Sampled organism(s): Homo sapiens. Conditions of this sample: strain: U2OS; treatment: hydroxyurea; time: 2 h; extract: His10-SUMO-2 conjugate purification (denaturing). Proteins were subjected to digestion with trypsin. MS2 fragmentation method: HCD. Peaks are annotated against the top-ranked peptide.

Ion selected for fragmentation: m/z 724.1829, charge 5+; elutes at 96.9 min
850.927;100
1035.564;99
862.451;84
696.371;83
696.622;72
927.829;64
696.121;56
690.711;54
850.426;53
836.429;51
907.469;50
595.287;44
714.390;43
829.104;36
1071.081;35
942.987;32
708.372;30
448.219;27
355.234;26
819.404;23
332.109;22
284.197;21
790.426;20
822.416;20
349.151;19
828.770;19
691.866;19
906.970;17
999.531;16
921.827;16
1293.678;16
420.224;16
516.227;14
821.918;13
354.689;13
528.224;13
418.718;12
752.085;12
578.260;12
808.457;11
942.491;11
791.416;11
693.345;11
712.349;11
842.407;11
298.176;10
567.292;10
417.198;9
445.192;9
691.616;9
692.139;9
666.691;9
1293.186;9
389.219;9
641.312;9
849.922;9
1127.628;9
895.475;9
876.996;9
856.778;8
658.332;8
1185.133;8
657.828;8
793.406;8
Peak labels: int PVT = 298.176 | int TDD = 332.109 | b3 = 349.151 | int FLQ = 389.219 | int DLST = 417.198 | a4 = 420.224 | int TDDI = 445.192 | b4 = 448.219 | a5 = 567.292 | b5-NH3 = 578.260 | b5 = 595.287 | int PVTDDI = 641.312 | y18+++ = 690.711 | b6 = 708.372 | y19+++ = 714.390 | y20+++ = 752.085 | y21+++ = 790.426 | y14++ = 808.457 | b7-NH3 = 819.404 | y22+++ = 828.770 | y22+++ isotope = 829.104 | b7 = 836.429 | b23+++ = 862.451 | y15++ = 876.996 | y24+++ = 895.475 | y25+++ = 927.829 | y18++ = 1035.564 | y19++ = 1071.081 | y20++ = 1127.628 | y21++ = 1185.133
Rank 1: YANVFLQPVTDDIAPGYHSIVQRPMDLSTIKK
Confidence: strong, 90%
Not ruled out: none
Modifications: none
Chemical formula: C164H258N42O48S
Calculated monoisotopic mass: 3615.8759 Da
Bond coverage: 14 of 31
Order taken from the database: Y1-N3, V9-T10, P15-Y17, S19-R23, P24-K32